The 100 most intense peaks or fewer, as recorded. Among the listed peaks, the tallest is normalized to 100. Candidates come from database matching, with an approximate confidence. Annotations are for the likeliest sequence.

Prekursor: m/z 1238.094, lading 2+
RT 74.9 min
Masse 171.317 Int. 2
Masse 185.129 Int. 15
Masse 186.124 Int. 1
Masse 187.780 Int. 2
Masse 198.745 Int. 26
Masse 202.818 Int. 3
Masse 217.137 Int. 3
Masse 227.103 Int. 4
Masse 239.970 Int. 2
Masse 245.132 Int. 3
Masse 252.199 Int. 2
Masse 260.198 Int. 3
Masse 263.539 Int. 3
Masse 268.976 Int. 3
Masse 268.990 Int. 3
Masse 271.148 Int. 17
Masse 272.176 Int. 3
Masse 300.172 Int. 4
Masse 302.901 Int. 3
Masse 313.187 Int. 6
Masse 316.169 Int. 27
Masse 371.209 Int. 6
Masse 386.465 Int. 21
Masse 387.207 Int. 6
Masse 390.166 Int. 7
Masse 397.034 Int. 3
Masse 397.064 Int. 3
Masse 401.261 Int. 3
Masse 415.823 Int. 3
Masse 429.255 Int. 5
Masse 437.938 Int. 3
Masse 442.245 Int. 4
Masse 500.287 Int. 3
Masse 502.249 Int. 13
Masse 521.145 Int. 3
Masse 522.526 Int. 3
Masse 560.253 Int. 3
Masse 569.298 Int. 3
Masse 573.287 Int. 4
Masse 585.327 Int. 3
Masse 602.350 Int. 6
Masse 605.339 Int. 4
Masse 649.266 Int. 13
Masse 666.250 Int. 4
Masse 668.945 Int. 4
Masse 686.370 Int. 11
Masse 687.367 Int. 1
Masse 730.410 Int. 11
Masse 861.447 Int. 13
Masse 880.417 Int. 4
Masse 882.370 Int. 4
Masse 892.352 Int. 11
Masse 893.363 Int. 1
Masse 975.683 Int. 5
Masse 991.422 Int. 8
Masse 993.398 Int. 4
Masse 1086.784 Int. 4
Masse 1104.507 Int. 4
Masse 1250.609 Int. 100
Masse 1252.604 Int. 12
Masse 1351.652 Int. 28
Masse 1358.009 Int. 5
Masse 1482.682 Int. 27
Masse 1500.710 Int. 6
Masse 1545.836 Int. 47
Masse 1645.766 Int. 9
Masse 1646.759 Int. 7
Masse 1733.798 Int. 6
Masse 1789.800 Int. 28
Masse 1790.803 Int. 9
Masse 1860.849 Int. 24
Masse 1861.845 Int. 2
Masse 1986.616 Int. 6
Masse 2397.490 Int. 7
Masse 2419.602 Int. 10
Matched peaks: 260.198 is y2, 602.350 is y5, 730.410 is y6, 861.447 is y7, 1250.609 is y10, 1351.652 is y11, 1482.682 is y12, 1645.766 is y13, 1789.800 is y15, 1860.849 is y16, 185.129 is b2, 316.169 is b3, 429.255 is b4, 686.370 is b6, 585.327 is y5-17, 401.261 is a4, 217.137 is internal-ML-28, 227.103 is internal-PE, 245.132 is internal-ML, 272.176 is internal-LW-28, 300.172 is internal-LW, 371.209 is internal-LWA, 390.166 is internal-PEY, 502.249 is internal-AMLW, 649.266 is internal-PEYMQ, 687.367 is b6+i, 1646.759 is y13+i, 1790.803 is y15+i, 1861.845 is y16+i
Hits:
- IAMLWAGSYMTPEYMQNEVIK | very high, 99%
Formula: C112H171N25O32S3 | Calculated monoisotopic mass: 2474.1684 Da | Neutral mass: 2474.173 Da | Residues the ladder does not order: I1-A2, G7-S8, P12-Y14, N17-V19, I20-K21

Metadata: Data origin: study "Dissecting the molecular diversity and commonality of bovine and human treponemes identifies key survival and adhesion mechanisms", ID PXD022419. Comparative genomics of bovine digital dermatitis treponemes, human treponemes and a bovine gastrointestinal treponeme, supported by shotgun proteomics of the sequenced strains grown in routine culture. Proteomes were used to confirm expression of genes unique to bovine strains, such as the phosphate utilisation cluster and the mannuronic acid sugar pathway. The peptides result from digestion with trypsin. The instrument used was Q Exactive.